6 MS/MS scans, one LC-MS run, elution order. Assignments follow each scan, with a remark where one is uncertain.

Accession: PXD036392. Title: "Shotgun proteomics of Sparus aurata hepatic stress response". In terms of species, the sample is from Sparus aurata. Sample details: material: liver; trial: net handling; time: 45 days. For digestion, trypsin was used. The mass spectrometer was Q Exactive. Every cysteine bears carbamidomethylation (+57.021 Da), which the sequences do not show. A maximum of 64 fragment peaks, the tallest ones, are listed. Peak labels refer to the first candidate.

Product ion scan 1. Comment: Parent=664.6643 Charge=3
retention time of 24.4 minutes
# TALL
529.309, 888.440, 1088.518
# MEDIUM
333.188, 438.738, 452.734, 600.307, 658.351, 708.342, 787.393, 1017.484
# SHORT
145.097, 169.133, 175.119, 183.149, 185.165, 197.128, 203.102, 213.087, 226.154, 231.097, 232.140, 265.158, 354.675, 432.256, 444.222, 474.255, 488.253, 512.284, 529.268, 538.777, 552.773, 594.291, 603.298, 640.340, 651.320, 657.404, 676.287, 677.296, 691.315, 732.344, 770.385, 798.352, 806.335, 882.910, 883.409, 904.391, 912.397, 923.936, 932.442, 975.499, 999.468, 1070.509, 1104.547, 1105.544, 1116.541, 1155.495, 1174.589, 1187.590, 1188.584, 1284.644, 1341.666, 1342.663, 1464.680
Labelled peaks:
y1	175.119
y2	232.140
y3	333.188
y4	432.256
y5	529.309
y5^2	265.158
y6	658.351
y7	787.393
y8	888.440
y9	1017.484
y10	1088.518
y11	1187.590
y12	1284.644
y13	1341.666
y17^2	882.910
y18^2	932.442
b6	651.320
b7	708.342
b7^2	354.675
b9^2	452.734
b10	975.499
b10^2	488.253
b11	1104.547
b11^2	552.773
b12^2	603.298
b14^2	732.344
y5-NH3	512.284
y6-H2O	640.340
y9-H2O	999.468
y10-H2O	1070.509
y18-NH3^2	923.936
b7-NH3	691.315
b9-NH3^2	444.222
internal PV-CO	169.133
internal PV	197.128
internal ET-CO	203.102
internal ET-H2O	213.087
internal ET	231.097
y17^2 M+1	883.409
b11 M+1	1105.544
y11 M+1	1188.584
y13 M+1	1342.663
Sequence: KVN(deam)GNHGPVAETEEPVTGR - 80%; else KVNGN(deam)HGPVAETEEPVTGR - 15%
Same sequence; the site is what is uncertain.

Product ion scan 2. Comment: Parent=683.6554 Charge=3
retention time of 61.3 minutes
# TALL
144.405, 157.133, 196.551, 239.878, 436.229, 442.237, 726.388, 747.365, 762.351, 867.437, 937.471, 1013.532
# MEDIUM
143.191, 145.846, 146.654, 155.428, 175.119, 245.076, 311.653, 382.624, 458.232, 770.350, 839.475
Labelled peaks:
y1	175.119
y4	436.229
y7	762.351
b4	442.237
b7	726.388
b8	839.475
b10	1013.532
Sequence: IRGDNLGLSSCNPNDGFGR - 90%
Intensity explained: 42%
Order not shown by the fragments: I1-D4, N5-G7, C11-N12, P13-D15, G16-G18

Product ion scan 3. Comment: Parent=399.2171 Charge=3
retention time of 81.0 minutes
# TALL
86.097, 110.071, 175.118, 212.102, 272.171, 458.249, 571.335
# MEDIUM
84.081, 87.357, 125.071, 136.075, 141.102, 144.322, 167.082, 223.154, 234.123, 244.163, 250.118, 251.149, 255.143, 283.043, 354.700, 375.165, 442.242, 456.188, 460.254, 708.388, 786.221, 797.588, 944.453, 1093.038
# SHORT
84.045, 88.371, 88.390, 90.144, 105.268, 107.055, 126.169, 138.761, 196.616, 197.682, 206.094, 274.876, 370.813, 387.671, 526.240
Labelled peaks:
y1	175.118
y2	272.171
y3	458.249
y4	571.335
y5	708.388
y5^2	354.700
b2	212.102
b3	375.165
y2-NH3	255.143
internal LH-CO	223.154
internal LH	251.149
L/I immonium	86.097
H immonium	110.071
Y immonium	136.075
Sequence: PNYLHIWPR - 99%
Intensity explained: 61%
Order not shown by the fragments: P1-N2

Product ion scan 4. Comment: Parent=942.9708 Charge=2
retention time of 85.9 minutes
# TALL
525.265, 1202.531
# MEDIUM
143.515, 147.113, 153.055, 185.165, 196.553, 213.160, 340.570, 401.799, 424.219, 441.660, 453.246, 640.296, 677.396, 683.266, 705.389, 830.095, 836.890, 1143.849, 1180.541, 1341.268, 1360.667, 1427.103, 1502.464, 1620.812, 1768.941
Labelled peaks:
y1	147.113
y4	424.219
y5	525.265
y6	640.296
y12	1202.531
y18^2	836.890
b2	213.160
b15	1360.667
b6-H2O	453.246
a2	185.165
Sequence: VLSGGGLVPIGGSEDTGGYK plus a sodium ion in place of a proton (+21.982 Da), site not determined - 40%; else other - 60%

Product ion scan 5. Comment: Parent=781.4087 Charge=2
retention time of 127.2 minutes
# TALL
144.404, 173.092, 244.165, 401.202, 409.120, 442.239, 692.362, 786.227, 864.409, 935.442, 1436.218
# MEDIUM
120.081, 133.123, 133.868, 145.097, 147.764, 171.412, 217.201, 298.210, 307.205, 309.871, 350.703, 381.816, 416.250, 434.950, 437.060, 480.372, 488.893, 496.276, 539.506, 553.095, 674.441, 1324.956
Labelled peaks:
y2	244.165
y4	416.250
y6	692.362
y8	864.409
y9	935.442
b2	173.092
b4	401.202
b5-H2O	496.276
a2	145.097
internal LLA	298.210
F immonium	120.081
Sequence: TALDLLAGDFETAPK - 99%
Intensity explained: 48%
Order not shown by the fragments: T1-A2, L3-D4, G8-D9, F10-E11, T12-A13, P14-K15

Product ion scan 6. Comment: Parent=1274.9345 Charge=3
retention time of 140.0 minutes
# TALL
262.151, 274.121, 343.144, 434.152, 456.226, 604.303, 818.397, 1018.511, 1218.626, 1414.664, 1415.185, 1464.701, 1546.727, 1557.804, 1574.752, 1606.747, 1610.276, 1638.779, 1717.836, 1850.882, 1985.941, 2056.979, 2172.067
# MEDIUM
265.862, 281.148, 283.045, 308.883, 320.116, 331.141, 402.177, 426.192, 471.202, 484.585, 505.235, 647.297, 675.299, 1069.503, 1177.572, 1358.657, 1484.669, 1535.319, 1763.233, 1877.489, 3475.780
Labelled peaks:
y2	262.151
y4	505.235
y5	604.303
y7	818.397
y9	1018.511
y11	1218.626
y14	1557.804
y15	1717.836
y17	1985.941
y18	2056.979
y26^2	1414.664
b2	274.121
b3	434.152
b6	675.299
a6	647.297
internal CIG	331.141
internal CIGA	402.177
Sequence: ICCIGAGYVGGPTCSVIAHMCPEITVTVVDVNESR at M+1 - 90%
Intensity explained: 45%
Order not shown by the fragments: I1-C2, I4-A6, G7-V9, G10-I17, H19-M20, P22-I24, T25-V26, T27-V28, V29-D30, N32-E33, S34-R35